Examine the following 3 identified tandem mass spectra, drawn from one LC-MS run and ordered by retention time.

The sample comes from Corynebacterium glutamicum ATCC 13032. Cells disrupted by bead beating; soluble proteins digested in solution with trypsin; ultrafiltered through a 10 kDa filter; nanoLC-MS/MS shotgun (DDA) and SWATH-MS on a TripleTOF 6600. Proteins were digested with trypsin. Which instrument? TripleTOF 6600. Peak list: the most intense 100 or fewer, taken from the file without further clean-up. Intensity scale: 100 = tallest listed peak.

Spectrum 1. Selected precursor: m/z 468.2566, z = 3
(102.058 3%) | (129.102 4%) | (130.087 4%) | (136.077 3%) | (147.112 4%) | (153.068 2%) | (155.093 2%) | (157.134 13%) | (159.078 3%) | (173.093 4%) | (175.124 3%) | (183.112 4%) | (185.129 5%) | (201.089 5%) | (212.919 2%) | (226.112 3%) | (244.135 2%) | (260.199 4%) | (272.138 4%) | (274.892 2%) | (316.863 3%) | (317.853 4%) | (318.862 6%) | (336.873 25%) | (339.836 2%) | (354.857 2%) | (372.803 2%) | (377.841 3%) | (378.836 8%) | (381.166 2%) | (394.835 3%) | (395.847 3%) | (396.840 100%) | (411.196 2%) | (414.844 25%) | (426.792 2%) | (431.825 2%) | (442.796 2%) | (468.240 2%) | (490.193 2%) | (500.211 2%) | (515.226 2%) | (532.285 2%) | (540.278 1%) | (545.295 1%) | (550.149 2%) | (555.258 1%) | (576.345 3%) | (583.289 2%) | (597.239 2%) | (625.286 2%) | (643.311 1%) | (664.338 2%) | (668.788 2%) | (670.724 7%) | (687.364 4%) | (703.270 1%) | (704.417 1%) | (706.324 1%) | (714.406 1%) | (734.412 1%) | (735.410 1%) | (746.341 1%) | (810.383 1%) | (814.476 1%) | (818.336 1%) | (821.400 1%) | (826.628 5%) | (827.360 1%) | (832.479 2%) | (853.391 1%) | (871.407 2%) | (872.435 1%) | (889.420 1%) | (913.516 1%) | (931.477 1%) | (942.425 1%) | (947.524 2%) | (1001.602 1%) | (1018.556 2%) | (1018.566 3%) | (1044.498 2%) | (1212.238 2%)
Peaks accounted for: 147.112: y1, 260.199: y2, 576.345: y6, 832.479: y8, 947.524: y9, 1018.556: y10, 185.129: b2, 129.102: y1-H2O, 130.087: y1-NH3, 687.364: y7-NH3, 814.476: y8-H2O, 157.134: a2
Top candidate: ALAEADKQGTSALK (highly likely)

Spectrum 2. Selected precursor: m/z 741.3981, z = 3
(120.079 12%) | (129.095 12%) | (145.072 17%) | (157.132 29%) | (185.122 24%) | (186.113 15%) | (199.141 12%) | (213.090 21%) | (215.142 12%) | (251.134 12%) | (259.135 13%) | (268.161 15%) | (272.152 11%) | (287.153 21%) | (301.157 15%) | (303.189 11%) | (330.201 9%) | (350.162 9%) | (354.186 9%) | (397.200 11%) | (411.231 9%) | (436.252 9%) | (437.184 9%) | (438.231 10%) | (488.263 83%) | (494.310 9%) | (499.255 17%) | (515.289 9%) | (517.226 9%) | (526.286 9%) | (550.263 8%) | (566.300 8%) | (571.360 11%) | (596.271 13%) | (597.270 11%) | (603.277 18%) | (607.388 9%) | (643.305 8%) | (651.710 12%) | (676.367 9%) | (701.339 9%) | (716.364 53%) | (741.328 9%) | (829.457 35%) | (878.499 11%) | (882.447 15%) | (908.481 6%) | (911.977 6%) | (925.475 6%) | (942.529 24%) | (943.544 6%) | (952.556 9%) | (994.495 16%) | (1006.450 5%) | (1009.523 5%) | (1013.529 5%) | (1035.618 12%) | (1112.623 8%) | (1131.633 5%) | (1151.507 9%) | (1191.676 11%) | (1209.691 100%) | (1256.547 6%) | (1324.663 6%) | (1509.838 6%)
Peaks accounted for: 488.263: y4, 603.277: y5, 716.364: y6, 829.457: y7, 942.529: y8, 1112.623: y10, 1209.691: y11, 1509.838: y14, 911.977: y17(2+), 1191.676: y11-H2O, 157.132: a2
Top candidate: ALSGAPDTGKDPGLLLLDGQQR (highly likely)

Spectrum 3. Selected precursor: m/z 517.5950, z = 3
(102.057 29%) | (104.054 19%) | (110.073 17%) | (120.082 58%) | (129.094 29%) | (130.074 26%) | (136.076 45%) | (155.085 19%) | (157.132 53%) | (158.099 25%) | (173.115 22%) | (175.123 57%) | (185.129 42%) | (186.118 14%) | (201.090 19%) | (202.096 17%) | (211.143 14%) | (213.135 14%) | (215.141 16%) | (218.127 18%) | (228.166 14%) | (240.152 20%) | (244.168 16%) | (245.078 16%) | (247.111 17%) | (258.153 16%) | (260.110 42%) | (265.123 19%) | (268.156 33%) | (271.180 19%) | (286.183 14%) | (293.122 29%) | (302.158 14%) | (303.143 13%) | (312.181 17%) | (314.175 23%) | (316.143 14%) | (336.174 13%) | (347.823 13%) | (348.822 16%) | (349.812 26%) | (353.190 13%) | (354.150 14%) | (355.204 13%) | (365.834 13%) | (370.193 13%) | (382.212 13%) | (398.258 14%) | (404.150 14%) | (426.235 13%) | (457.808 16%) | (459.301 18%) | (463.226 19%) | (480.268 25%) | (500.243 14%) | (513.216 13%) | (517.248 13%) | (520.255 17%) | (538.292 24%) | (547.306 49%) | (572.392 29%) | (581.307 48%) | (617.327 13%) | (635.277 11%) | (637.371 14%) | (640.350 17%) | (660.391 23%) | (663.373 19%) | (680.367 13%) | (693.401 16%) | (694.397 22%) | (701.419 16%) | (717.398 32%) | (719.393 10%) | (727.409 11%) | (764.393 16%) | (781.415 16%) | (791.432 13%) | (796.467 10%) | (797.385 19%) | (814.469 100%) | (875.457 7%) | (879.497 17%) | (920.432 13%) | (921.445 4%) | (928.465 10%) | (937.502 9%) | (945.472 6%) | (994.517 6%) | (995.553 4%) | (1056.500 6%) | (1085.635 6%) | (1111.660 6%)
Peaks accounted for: 175.123: y1, 547.306: y4, 660.391: y5, 717.398: y6, 814.469: y7, 185.129: b2, 314.175: b3, 271.180: y2-NH3, 928.465: y8-NH3, 157.132: a2, 286.183: a3, 302.158: internal GLM, 640.350: internal PGLMQL, 102.057: imm(E), 104.054: imm(M), 136.076: imm(Y)
Top candidate: LAEYEMPGLMQLR (almost certain)